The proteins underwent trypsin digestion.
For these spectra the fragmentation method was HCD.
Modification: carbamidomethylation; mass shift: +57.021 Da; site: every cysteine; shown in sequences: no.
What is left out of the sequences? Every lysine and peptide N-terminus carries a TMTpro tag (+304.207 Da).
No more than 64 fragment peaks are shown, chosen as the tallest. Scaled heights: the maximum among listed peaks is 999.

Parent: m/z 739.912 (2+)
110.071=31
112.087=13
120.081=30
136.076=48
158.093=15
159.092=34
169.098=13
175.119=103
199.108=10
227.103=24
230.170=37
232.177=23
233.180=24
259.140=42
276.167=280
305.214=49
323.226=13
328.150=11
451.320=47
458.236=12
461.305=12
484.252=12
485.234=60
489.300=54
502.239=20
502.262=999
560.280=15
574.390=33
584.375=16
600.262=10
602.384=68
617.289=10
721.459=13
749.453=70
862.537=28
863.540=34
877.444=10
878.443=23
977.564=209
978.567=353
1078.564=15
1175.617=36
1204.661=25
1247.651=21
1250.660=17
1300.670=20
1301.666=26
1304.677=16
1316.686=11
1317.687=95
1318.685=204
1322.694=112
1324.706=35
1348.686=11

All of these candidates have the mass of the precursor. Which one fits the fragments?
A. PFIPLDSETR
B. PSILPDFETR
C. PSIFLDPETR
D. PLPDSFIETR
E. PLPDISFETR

(C)
Matched b and y fragment ions: 2 for A, 5 for B, 10 for C, 2 for D and 2 for E.

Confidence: 99%
Annotation: {"175.119": "y1", "276.167": "y2", "502.262": "y4", "617.289": "y5", "877.444": "y7", "489.300": "b2", "602.384": "b3", "749.453": "b4", "862.537": "b5", "977.564": "b6", "158.093": "y1-NH3", "259.140": "y2-NH3", "484.252": "y4-H2O", "485.234": "y4-NH3", "600.262": "y5-NH3", "584.375": "b3-H2O", "461.305": "a2", "574.390": "a3", "721.459": "a4", "199.108": "internal-PE-CO", "227.103": "internal-PE", "328.150": "internal-PET", "112.087": "imm R-NH3", "120.081": "imm F", "305.214": "whole tag"}